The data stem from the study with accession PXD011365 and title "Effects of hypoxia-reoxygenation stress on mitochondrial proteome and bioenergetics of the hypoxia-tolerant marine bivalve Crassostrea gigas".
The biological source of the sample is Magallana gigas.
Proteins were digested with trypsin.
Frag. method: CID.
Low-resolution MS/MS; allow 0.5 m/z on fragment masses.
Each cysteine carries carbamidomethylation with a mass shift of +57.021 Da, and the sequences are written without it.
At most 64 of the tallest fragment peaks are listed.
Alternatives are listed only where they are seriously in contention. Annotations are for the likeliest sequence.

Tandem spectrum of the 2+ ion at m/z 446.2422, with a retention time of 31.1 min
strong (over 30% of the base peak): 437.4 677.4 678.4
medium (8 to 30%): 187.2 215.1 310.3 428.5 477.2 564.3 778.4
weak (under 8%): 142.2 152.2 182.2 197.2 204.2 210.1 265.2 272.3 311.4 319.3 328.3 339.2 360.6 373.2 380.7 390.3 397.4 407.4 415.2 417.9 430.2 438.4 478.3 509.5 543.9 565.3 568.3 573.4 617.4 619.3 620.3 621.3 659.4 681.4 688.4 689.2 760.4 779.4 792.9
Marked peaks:
204.2,y2 +GK
477.2,y5 +SAD
564.3,y6 +S
677.4,y7 +L
339.2,y7^2
778.4,y8 +T
215.1,b2 +IT
415.2,b4 +LS
688.4,b7 +SAD
197.2,b2-18
310.3,b3-18
187.2,a2
437.4,precursor-18^2
478.3,y5 isotope
565.3,y6 isotope
678.4,y7 isotope
779.4,y8 isotope
Possible sequences:
- ITLSSADGK | 99%
Elemental formula: C37H66N10O15 | Monoisotopic mass: 890.4709 Da | Precursor error: -1.2 ppm | Explained intensity: 83% | Bonds covered: 5 of 8 | Observed mass: 890.470 Da | Order taken from the database: S5-D7, G8-K9